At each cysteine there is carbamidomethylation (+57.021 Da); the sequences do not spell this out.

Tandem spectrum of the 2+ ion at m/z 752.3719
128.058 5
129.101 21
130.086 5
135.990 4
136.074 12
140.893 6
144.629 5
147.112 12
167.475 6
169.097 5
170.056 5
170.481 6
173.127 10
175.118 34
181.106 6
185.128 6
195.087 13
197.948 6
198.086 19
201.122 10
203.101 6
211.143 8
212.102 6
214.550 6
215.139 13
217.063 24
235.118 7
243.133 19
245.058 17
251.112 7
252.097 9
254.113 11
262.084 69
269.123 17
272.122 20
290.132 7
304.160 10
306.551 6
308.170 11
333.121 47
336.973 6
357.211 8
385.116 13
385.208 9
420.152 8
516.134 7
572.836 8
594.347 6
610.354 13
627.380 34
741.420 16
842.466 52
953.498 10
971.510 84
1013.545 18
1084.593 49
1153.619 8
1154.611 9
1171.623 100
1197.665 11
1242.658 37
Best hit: M[Oxidation]NASIETNPLLER [99%]
Share of listed intensity explained: 68%; Precursor neutral mass: 1502.729 Da
Matched peaks:
173.13,internal SI-28
175.12,y1
198.09,b2-64
201.12,internal SI
211.14,internal PL
212.10,internal NP
215.14,internal IE-28
243.13,internal IE
245.06,b2-17
262.08,b2
269.12,b3-64
304.16,y2
333.12,b3
420.15,b4
610.35,y5-17
627.38,y5
741.42,y6
842.47,y7
953.50,y8-18
971.51,y8
1084.59,y9
1153.62,y10-18
1171.62,y10
1242.66,y11

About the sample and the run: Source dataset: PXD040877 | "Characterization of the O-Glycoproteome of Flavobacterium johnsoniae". Material from Flavobacterium johnsoniae UW101 was analysed. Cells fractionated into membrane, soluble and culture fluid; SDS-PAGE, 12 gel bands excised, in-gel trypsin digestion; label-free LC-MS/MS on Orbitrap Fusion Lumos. The sample: strain: UW101; material: soluble fraction; extract: SDS-PAGE gel bands, trypsin digest. enzyme=trypsin. Instrument of acquisition: Orbitrap Fusion Lumos.